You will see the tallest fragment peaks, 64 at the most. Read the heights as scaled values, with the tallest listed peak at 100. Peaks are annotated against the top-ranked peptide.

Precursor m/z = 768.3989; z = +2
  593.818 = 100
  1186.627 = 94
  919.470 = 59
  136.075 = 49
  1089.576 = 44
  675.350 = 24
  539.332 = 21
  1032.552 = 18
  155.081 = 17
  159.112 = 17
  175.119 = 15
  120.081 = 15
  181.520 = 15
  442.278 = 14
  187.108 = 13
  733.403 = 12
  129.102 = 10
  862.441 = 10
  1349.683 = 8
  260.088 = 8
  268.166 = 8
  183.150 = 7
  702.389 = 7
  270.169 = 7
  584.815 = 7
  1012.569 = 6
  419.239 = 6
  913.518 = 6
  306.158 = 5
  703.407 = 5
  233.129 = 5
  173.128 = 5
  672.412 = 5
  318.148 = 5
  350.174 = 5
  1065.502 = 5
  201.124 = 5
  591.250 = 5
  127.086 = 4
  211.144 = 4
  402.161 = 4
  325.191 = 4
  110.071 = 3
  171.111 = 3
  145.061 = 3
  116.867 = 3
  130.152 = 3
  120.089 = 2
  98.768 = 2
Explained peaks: 175.12: y1+ +R | 306.16: y2+ +M | 419.24: y3+ +L | 733.40: y6+ +NSL | 862.44: y7+ +E | 919.47: y8+ +G | 1032.55: y9+ +L | 1089.58: y10+ +G | 1186.63: y11+ +P | 593.82: y11++ | 1349.68: y12+ +Y | 675.35: y12++ | 187.11: b2+ +SV | 350.17: b3+ +Y | 584.82: y11-H2O++ | 159.11: a2+ | 127.09: PG-CO internal | 155.08: PG internal | 171.11: GL internal | 173.13: SL-CO internal | 201.12: SL internal | 268.17: PGL internal | 318.15: YPG internal | 136.08: imm. Y
Peptide: SVYPGLGENSLLMR - 0.99
Formula: C67H110N18O21S
Theoretical neutral mass: 1534.7814 Da
Share of listed intensity explained: 76%
Bond coverage: 10 of 13
Precursor neutral mass: 1534.783 Da

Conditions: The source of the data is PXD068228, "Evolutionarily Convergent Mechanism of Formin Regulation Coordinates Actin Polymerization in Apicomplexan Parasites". The sample material stems from Toxoplasma gondii ME49. Sample details: strain: ME49; extract: in-gel tryptic digest. For digestion, trypsin was used. The instrument in this experiment was Orbitrap Eclipse.